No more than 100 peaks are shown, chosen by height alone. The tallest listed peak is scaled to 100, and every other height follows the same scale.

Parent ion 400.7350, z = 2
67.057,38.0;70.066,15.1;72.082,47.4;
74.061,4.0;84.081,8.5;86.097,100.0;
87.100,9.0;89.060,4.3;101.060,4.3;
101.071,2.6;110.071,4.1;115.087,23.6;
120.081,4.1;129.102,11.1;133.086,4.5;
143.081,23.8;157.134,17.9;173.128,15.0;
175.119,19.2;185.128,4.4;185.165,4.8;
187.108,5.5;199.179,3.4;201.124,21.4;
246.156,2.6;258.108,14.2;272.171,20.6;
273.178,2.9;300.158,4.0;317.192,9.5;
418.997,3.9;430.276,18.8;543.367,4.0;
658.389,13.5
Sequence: AADLLAAR
Chance of being right: 99%
Alternatives: n/a
Mods: none | Molecular formula: C34H61N11O11 | Matched intensity: 54% | Bond coverage: 6 of 7 | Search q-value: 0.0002 | Source protein: 1-deoxy-D-xylulose-5-phosphate synthase (dxs, B8GXC4) | Protein's organism: Caulobacter vibrioides | Neutral mass: 799.455 Da
Explained peaks:
  86.097 Imm-L/I
  87.100 Imm-L/I isotope
  115.087 a2
  143.081 b2
  157.134 internal LA-CO
  175.119 y1
  185.128 internal LA
  246.156 y2
  258.108 b3
  300.158 internal ADL
  317.192 y3
  430.276 y4
  543.367 y5
  658.389 y6

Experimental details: Sample origin: Caulobacter vibrioides. Experimental condition: strain: NA1000 derivative; material: cells; extract: anti-FLAG co-immunoprecipitation after formaldehyde crosslinking. Cleaved with trypsin. MS instrument: Q Exactive Plus | fragmentation: HCD.